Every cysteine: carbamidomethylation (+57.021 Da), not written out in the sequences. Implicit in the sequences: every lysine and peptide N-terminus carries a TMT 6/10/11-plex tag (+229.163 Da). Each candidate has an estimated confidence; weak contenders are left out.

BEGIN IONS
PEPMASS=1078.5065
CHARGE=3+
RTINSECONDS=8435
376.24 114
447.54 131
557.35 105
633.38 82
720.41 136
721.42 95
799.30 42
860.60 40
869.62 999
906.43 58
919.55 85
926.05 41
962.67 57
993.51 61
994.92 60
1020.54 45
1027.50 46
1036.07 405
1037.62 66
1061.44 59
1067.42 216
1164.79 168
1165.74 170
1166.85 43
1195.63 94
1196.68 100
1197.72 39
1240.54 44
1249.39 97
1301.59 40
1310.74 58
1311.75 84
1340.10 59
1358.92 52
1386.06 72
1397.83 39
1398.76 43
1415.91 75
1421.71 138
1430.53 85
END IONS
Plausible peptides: {"DLVSCDYLDSGCNGGNLGNSWSWAK": "very strong, 99%"}
Modifications: only the fixed ones
Formula: C133[13C]8H211N35[15N]2O46S2
Theoretical neutral mass: 3232.4959 Da
Share of listed intensity explained: 28%
Taxon: Paratrimastix pyriformis
Ions assigned: 376.24: y1, 633.38: y3, 720.41: y4, 906.43: y5, 993.51: y6, 962.67: y16^2+, 557.35: b3, 1195.63: b8, 1310.74: b9, 1397.83: b10, 1067.42: y18-18^2+, 1164.79: b20^2+ or y8, 1398.76: b10 isotope

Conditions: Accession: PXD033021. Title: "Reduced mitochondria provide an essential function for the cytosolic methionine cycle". In terms of species, the sample is from Paratrimastix pyriformis. Sample details: material: cells; tmt channels: differential centrifugation subcellular fractions (LOPIT). The protease used was trypsin. Instrument: Orbitrap Fusion; fragmentation: CID. MS2 resolution: low (0.5 m/z tolerance).